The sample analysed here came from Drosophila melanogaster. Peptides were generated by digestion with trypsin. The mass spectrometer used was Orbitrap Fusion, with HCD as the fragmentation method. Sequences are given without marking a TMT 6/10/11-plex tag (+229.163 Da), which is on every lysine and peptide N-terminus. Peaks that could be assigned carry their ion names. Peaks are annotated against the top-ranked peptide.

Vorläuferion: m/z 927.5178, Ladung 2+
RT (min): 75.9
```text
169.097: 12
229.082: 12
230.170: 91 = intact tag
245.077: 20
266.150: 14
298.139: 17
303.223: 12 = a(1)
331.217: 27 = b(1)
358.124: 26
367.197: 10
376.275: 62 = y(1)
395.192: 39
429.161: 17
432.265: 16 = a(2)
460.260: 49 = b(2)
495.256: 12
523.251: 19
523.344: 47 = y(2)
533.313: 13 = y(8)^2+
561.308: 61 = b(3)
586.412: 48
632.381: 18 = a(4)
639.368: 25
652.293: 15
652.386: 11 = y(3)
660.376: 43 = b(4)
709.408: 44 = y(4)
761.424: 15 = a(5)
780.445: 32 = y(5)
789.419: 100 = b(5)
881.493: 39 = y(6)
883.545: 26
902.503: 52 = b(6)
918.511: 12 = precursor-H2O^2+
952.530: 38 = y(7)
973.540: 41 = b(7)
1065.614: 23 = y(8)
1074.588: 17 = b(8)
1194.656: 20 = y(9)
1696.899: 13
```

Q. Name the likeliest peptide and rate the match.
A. TETVELATAGEFK 99%

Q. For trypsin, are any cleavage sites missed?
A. It has none.